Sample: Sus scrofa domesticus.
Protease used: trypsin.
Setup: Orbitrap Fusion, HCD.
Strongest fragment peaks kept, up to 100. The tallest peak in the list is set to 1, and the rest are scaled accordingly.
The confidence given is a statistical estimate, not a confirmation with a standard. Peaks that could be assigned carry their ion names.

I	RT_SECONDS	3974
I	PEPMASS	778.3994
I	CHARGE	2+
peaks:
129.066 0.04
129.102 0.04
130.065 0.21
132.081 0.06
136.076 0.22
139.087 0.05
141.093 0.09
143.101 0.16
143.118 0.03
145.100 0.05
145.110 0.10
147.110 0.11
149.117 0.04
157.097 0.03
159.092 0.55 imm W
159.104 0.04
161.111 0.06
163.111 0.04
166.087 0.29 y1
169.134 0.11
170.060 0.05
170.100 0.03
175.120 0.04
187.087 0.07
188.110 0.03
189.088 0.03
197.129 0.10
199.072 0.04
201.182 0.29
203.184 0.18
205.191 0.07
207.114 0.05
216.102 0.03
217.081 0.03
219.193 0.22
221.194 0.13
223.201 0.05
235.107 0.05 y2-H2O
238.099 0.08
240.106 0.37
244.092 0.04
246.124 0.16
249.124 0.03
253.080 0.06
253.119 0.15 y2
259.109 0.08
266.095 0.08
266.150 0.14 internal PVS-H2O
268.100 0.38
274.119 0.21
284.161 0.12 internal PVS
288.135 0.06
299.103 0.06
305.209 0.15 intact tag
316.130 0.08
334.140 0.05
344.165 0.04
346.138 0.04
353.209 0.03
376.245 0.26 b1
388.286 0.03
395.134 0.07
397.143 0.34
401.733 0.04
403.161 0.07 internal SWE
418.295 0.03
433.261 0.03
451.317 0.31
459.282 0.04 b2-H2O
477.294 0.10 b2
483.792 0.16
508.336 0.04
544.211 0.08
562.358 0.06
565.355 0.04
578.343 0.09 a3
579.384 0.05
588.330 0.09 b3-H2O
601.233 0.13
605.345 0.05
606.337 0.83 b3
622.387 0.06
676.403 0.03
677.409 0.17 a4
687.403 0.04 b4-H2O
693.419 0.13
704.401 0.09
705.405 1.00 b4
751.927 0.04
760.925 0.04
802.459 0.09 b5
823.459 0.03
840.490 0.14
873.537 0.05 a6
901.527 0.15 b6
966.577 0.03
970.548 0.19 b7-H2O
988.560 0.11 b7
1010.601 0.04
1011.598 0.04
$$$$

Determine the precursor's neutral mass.
It comes to 1554.784 Da, via (m/z − 1.00728) × 2.

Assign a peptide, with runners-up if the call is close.
[iTRAQ8plex]-ATEVPVSWESF
Estimated probability: 99%